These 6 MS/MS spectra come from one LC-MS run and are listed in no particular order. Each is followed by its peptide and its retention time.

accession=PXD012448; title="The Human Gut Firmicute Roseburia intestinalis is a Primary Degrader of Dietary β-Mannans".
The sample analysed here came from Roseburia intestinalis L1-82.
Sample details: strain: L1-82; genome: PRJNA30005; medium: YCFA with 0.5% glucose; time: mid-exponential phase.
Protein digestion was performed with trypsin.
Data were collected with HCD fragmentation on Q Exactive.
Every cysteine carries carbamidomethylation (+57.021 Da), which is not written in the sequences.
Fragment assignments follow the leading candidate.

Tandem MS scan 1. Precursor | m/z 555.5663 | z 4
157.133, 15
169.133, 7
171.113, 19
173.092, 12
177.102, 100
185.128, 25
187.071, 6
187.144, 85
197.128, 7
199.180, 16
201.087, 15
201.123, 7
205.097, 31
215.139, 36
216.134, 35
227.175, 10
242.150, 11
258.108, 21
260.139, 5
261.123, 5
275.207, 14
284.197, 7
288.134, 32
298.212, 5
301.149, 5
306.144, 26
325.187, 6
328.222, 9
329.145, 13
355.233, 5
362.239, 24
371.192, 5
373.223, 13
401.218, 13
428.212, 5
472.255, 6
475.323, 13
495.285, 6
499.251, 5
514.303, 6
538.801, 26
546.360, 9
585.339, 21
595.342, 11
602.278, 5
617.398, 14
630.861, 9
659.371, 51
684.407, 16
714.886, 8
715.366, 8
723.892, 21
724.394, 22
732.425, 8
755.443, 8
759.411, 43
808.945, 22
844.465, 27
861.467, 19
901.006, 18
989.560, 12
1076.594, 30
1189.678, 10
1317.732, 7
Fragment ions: y2 = 275.207, y3 = 362.239, y4 = 475.323, y5 = 546.360, y6 = 617.398, y7 = 732.425, y8 = 861.467, y9 = 989.560, y9++ = 495.285, y10 = 1076.594, y10++ = 538.801, y11 = 1189.678, y11++ = 595.342, y12++ = 630.861, y13 = 1317.732, y13++ = 659.371, y14++ = 723.892, y15++ = 759.411, y16++ = 808.945, y17++ = 844.465, y18++ = 901.006, b2 = 205.097, b3 = 306.144, y14-H2O++ = 714.886, b3-H2O = 288.134, b4-H2O = 401.218, b5-H2O = 514.303, b6-H2O = 585.339, b7-H2O = 684.407, b8-H2O = 755.443, a2 = 177.102, internal-LA-CO = 157.133, internal-AV = 171.113, internal-AE-CO = 173.092, internal-LA = 185.128, internal-EG = 187.071, internal-TI-CO = 187.144, internal-TI-H2O = 197.128, internal-IL-CO = 199.180, internal-AE = 201.087, internal-IS = 201.123, internal-TI = 215.139, internal-SK = 216.134, internal-IL = 227.175, internal-AVA = 242.150, internal-AEG = 258.108, internal-LAV = 284.197, internal-ILA = 298.212, internal-TIL = 328.222, internal-AEGA = 329.145, internal-LAVA = 355.233, internal-AVAE = 371.192, y14++ isotope = 724.394
Ranking:
1) GFTILAVAEGAISKEDAALSKK, probability 0.99
RT: 46.6 min

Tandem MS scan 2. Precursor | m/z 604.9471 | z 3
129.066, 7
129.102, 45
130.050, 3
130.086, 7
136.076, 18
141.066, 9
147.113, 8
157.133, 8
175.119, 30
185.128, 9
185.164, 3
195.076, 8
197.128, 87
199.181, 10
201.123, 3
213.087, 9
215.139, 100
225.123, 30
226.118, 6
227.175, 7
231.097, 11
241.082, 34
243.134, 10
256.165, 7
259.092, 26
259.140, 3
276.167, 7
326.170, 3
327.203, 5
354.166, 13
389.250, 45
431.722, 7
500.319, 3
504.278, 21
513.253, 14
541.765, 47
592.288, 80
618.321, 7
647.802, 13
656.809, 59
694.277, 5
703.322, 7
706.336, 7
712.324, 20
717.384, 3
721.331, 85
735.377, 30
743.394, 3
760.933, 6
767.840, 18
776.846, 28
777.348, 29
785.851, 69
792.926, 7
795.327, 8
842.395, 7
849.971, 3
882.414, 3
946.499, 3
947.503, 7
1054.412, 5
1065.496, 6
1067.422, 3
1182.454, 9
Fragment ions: y1 = 175.119, y2 = 276.167, y3 = 389.250, y4 = 504.278, y6 = 706.336, y7++ = 431.722, y8++ = 513.253, y9++ = 541.765, y10++ = 592.288, y11++ = 656.809, y12++ = 721.331, y13++ = 785.851, y14++ = 842.395, b2 = 243.134, y2-NH3 = 259.140, y9-NH3 = 1065.496, y11-H2O++ = 647.802, y12-H2O++ = 712.324, y13-H2O++ = 776.846, b2-H2O = 225.123, b3-H2O = 354.166, a2 = 215.139, internal-ET-H2O = 213.087, internal-ET = 231.097, internal-EE-H2O = 241.082, internal-EE = 259.092, imm. Y = 136.076, y13-H2O++ isotope = 777.348
Ranking:
1) ELEEETGYRSDDLTR, probability 0.99
Probably co-isolated: AIAAM(ox)PVGGSYR [z=2] - b2 = 185.128, b3 = 256.165, b4 = 327.203, y7 = 735.377, y8 = 882.414
RT: 17.7 min

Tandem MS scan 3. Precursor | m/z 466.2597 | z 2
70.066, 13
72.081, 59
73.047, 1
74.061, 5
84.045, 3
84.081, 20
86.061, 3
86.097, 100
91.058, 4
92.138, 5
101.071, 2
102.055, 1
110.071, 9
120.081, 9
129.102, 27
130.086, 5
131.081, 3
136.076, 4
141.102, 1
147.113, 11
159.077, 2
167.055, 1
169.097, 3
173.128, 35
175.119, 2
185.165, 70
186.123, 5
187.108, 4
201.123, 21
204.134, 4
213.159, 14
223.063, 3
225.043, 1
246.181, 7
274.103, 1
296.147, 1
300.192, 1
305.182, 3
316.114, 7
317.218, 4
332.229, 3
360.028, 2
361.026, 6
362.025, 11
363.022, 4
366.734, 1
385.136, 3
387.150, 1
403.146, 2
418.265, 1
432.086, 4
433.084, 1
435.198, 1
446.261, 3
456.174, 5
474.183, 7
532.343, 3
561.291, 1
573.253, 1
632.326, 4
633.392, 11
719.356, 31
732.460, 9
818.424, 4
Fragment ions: y1 = 147.113, y2 = 246.181, y3 = 317.218, y4 = 446.261, y5 = 561.291, y6 = 632.326, y7 = 719.356, y8 = 818.424, b2 = 213.159, b3 = 300.192, y1-H2O = 129.102, y1-NH3 = 130.086, a2 = 185.165, internal-SA-CO = 131.081, internal-SA = 159.077, internal-VS-H2O = 169.097, internal-VS = 187.108, internal-SAD = 274.103, internal-ADE = 316.114, internal-ADEA = 387.150, internal-SADE = 403.146, imm. V = 72.081, imm. E-H2O = 84.045, imm. K-NH3 = 84.081, imm. L/I = 86.097, imm. E = 102.055
Ranking:
1) LVSADEAVK, probability 0.99
RT: 15.1 min

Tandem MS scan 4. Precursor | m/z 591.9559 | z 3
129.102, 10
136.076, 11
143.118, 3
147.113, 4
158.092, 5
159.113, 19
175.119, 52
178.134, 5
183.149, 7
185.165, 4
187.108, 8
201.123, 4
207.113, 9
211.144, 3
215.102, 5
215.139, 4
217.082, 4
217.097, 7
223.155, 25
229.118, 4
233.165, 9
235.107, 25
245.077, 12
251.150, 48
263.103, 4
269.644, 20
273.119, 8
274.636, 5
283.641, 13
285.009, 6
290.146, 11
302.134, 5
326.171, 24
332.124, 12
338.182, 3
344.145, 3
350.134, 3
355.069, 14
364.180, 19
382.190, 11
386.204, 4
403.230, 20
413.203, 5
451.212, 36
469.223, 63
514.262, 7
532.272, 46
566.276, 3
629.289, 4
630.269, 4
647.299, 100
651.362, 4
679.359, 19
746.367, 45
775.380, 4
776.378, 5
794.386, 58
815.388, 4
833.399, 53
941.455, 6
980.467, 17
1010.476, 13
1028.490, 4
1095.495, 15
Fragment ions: y1 = 175.119, y2 = 290.146, y3 = 403.230, y4 = 532.272, y5 = 647.299, y6 = 746.367, y7 = 833.399, y8 = 980.467, y9 = 1095.495, b2 = 251.150, b3 = 382.190, b4 = 469.223, b5 = 566.276, b5++ = 283.641, b6 = 679.359, b7 = 794.386, b8 = 941.455, b9 = 1028.490, y1-NH3 = 158.092, y2-NH3 = 273.119, y3-NH3 = 386.204, y4-H2O = 514.262, y5-H2O = 629.289, y5-NH3 = 630.269, y7-H2O = 815.388, b3-H2O = 364.180, b4-H2O = 451.212, b5-H2O++ = 274.636, b7-H2O = 776.378, b9-H2O = 1010.476, a2 = 223.155, a6 = 651.362, internal-SV-CO = 159.113, internal-PL-CO = 183.149, internal-SV = 187.108, internal-LD-CO = 201.123, internal-FS-CO = 207.113, internal-PL = 211.144, internal-VD = 215.102, internal-DE-CO = 217.082, internal-FS-H2O = 217.097, internal-LD = 229.118, internal-FS = 235.107, internal-DE = 245.077, internal-DF = 263.103, internal-SVD = 302.134, internal-PLD = 326.171, internal-DFS-H2O = 332.124, internal-VDE = 344.145, internal-DFS = 350.134, internal-SPLD = 413.203
Ranking:
1) HLMSPLDFSVDELDR, probability 0.99
RT: 46.3 min

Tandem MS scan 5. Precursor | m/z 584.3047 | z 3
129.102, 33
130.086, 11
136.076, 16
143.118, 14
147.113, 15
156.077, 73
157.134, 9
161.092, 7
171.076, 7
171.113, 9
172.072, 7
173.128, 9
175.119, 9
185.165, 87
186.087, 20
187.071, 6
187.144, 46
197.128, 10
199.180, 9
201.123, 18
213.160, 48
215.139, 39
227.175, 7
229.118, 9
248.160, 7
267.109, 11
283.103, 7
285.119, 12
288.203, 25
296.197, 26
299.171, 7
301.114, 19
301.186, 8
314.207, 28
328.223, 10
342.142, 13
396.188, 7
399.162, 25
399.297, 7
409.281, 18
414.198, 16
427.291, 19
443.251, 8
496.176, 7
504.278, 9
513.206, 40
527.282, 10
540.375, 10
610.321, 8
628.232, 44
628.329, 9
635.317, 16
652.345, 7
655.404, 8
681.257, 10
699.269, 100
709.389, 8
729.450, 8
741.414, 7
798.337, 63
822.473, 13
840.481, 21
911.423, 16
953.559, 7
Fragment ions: y1 = 156.077, y2 = 285.119, y3 = 342.142, y4 = 399.162, y5 = 513.206, y6 = 628.232, y7 = 699.269, y8 = 798.337, y9 = 911.423, b2 = 213.160, b3 = 314.207, b4 = 427.291, b5 = 540.375, b6 = 655.404, b8 = 840.481, b9 = 953.559, y2-H2O = 267.109, y5-NH3 = 496.176, y7-H2O = 681.257, b3-H2O = 296.197, b4-H2O = 409.281, b8-H2O = 822.473, a2 = 185.165, a4 = 399.297, internal-VA-CO = 143.118, internal-VA = 171.113, internal-NG = 172.072, internal-VT-CO = 173.128, internal-GQ = 186.087, internal-AD = 187.071, internal-TL-CO = 187.144, internal-TL-H2O = 197.128, internal-LL-CO = 199.180, internal-VT = 201.123, internal-TL = 215.139, internal-LL = 227.175, internal-LD = 229.118, internal-GQI = 299.171, internal-DGQ = 301.114, internal-TLL = 328.223, internal-LDGQ = 414.198, internal-TLLD = 443.251
Ranking:
1) IVTLLDGQIVADNGGEH, probability 0.99
RT: 42.3 min

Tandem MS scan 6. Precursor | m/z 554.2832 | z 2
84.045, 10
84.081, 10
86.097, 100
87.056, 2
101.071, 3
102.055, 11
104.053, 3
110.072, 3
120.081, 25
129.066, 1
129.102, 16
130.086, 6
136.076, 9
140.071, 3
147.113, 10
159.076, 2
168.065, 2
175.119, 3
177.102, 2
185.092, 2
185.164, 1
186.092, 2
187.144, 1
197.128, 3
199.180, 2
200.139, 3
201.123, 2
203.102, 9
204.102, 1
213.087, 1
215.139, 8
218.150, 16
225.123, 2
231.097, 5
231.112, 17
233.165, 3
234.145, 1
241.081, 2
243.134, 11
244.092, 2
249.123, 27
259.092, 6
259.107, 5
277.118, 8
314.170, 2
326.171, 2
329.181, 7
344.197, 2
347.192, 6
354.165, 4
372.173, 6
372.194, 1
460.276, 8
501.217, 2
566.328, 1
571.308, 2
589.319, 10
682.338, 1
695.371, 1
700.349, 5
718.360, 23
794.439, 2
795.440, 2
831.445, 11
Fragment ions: y1 = 147.113, y2 = 218.150, y3 = 347.192, y4 = 460.276, y5 = 589.319, y6 = 718.360, y7 = 831.445, b2 = 277.118, y1-H2O = 129.102, y1-NH3 = 130.086, y2-H2O = 200.139, y2-NH3 = 201.123, y3-H2O = 329.181, y5-H2O = 571.308, y6-H2O = 700.349, b2-H2O = 259.107, b3-H2O = 372.194, a1 = 102.055, a2 = 249.123, internal-IE-CO = 215.139, internal-IE-H2O = 225.123, internal-EE-CO = 231.097, internal-EE-H2O = 241.081, internal-IE = 243.134, internal-EE = 259.092, internal-LEA = 314.170, internal-IEE-H2O = 354.165, internal-IEE = 372.173, internal-EELE = 501.217, imm. E-H2O = 84.045, imm. K-NH3 = 84.081, imm. L/I = 86.097, imm. F = 120.081
Ranking:
1) EFIEELEAK, probability 0.99
RT: 31.1 min